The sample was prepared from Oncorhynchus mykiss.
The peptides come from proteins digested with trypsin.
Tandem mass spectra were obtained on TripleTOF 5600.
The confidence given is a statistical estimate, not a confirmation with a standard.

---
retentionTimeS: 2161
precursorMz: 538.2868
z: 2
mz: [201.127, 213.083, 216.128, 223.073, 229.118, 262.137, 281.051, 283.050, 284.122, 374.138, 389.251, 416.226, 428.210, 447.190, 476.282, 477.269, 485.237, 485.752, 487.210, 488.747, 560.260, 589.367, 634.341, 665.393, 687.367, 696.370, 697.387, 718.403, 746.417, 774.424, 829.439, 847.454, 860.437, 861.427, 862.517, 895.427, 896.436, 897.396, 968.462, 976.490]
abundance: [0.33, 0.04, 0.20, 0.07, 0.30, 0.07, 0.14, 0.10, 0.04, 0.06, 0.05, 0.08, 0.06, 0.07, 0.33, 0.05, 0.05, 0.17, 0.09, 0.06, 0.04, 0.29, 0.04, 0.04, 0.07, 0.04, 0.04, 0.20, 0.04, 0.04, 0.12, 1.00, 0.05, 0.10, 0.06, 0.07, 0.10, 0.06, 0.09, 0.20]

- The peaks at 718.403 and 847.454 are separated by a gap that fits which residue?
  The match is glutamate (E): gap 129.051, residue mass 129.043.

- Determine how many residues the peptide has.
  The peptide has 9 residues.

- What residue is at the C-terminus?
  Arginine, R.

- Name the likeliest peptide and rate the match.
  VEEEISTLR (99%)

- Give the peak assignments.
  a2 at 201.127, b2 at 229.118, y3 at 389.251, y4 at 476.282, b4 at 487.210, y8++ at 488.747, y5 at 589.367, y6 at 718.403, y7-H2O at 829.439, y7 at 847.454, y8 at 976.490

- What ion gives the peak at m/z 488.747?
  m/z 488.747 represents y8++, namely the last 8 residues (EEEISTLR), charge 2+.

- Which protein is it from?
  DnaJ homolog subfamily C member 5 (GSONMT00007647001, A0A060YGX2), residues 317 to 325 (shared; other genes: 1).

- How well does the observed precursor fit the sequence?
  Compared with the calculated m/z (538.2851), the error amounts to +3.1 ppm.

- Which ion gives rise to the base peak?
  The peak at m/z 847.454 is assigned to y7, which represents the last 7 residues (EEISTLR), charge 1+.